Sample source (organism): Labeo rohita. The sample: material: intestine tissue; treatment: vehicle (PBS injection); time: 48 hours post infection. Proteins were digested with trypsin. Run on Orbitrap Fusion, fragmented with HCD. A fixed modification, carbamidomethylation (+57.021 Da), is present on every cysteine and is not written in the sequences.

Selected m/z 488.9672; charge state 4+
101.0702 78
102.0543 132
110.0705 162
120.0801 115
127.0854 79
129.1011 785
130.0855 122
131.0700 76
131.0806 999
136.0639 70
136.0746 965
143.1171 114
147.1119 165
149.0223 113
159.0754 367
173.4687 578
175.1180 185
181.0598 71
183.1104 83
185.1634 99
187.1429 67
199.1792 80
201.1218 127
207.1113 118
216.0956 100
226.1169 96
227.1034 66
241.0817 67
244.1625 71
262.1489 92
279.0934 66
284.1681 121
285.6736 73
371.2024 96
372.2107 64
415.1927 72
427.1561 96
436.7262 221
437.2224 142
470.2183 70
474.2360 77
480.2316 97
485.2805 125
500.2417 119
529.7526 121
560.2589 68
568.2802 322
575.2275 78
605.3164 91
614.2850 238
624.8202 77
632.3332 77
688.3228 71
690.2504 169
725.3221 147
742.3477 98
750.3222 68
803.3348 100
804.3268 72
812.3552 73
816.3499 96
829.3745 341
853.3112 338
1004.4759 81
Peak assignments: y1 +K (147.1119); y2 +H (284.1681); y3 +S (371.2024); y4 +E (500.2417); y5 +N (614.2850); y6 +Q (742.3477); y7 +S (829.3745); y7^2 (415.1927); y14^2 (816.3499); b2 +SA (159.0754); y1-18 (129.1011); y1-17 (130.0855); y6-17 (725.3221); y7-17 (812.3552); y13-17^2 (750.3222); a2 (131.0806); int(IS-18) (183.1104); int(IS) (201.1218); int(SQ) (216.0956); int(YD) (279.0934); immonium Q (101.0702); immonium E (102.0543); immonium H (110.0705); immonium Y (136.0746)
Proposed sequence: SAYDDKDTDISQNESHK
Probability: 99%
Mods: none
Molecular formula: C79H121N23O35
Precursor mass error: +0.1 ppm
From protein: Interferon-induced GTP-binding Mx3-like protein (ROHU_007224, A0A498MEK9)
Residues the ladder does not order: S1-A2, D4-I10